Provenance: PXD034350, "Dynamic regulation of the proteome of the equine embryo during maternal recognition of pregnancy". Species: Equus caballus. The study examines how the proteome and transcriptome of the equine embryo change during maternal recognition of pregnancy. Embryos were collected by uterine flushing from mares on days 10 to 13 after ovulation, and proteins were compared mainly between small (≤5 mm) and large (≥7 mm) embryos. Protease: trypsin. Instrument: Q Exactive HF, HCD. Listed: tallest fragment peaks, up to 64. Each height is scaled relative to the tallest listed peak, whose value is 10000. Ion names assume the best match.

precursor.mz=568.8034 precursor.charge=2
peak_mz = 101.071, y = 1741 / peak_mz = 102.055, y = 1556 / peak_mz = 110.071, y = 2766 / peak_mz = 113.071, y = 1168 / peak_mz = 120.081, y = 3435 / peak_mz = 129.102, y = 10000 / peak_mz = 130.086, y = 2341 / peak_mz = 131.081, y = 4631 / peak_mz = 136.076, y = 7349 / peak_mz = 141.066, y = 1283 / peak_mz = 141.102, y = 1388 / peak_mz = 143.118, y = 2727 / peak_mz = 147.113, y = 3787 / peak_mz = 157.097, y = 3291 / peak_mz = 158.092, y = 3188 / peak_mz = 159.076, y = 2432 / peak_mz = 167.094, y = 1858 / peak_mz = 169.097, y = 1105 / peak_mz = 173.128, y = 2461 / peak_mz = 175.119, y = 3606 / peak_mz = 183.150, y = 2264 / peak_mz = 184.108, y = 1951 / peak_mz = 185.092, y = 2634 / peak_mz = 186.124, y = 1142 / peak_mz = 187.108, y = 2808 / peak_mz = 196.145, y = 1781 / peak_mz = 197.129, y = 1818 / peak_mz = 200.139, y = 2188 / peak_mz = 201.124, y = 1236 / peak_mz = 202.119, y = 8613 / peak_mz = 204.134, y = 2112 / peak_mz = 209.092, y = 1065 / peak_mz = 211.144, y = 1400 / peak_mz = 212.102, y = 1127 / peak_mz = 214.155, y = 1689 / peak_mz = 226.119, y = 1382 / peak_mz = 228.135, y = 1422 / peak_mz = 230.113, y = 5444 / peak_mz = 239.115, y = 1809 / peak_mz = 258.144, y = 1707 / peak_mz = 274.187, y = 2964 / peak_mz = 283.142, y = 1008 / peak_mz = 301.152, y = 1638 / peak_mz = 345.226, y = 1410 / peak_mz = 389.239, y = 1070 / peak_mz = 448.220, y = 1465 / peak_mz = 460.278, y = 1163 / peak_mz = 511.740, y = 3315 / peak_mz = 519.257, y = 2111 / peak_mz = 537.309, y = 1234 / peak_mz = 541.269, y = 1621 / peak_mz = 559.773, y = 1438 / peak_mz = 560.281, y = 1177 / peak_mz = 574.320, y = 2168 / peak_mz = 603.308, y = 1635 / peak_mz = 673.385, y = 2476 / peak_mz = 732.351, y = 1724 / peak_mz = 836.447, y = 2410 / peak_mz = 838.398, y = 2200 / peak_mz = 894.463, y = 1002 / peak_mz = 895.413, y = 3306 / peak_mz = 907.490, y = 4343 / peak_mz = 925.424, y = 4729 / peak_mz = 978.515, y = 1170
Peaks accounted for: y1 147.113 | y3 389.239 | y4 460.278 | y5 574.320 | y6 673.385 | y7 836.447 | y8 907.490 | y9 978.515 | b1 159.076 | b2 230.113 | b3 301.152 | y1-H2O 129.102 | y1-NH3 130.086 | y2-H2O 258.144 | b2-H2O 212.102 | b3-H2O 283.142 | a1 131.081 | a2 202.119 | prec-NH3²⁺ 560.281 | int(AYVN) 448.220 | E immonium 102.055 | Y immonium 136.076
Peptide: [Carbamidomethyl]-TAAYVNAIEK
Estimated confidence: moderate